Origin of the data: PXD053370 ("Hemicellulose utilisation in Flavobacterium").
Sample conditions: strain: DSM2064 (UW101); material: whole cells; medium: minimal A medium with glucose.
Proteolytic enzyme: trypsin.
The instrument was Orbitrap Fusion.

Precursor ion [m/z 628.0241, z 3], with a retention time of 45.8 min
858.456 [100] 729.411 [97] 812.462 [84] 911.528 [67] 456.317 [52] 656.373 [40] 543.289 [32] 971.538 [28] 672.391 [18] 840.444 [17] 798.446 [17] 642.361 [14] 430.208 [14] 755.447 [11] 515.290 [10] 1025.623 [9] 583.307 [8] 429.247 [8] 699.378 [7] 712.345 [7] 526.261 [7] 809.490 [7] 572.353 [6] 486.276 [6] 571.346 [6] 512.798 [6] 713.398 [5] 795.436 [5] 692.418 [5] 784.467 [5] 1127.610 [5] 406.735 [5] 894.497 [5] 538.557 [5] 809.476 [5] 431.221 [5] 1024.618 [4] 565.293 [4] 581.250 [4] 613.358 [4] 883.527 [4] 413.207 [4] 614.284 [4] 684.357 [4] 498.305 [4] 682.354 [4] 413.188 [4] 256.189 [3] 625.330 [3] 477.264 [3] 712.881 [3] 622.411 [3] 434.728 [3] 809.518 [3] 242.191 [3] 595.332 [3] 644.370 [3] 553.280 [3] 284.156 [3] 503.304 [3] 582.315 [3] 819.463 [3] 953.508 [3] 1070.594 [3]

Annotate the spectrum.
m/z 456.317: y4
m/z 571.346: y5 +D
m/z 672.391: y6 +T
m/z 729.411: y7 +G
m/z 858.456: y8 +E
m/z 971.538: y9 +L
m/z 486.276: y9(2+)
m/z 1070.594: y10 +V
m/z 1127.610: y11 +G
m/z 429.247: b4
m/z 543.289: b5 +N
m/z 656.373: b6 +I
m/z 755.447: b7 +V
m/z 812.462: b8 +G
m/z 911.528: b9 +V
m/z 1024.618: b10 +L
m/z 840.444: y8-H2O
m/z 477.264: y9-H2O(2+)
m/z 526.261: b5-NH3
m/z 795.436: b8-NH3
m/z 894.497: b9-NH3
m/z 784.467: a8
m/z 430.208: int PAFN
m/z 642.361: int PAFNIV

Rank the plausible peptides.
LPAFNIVGVLEGTDPVLK (99%)

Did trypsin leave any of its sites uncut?
The peptide contains none.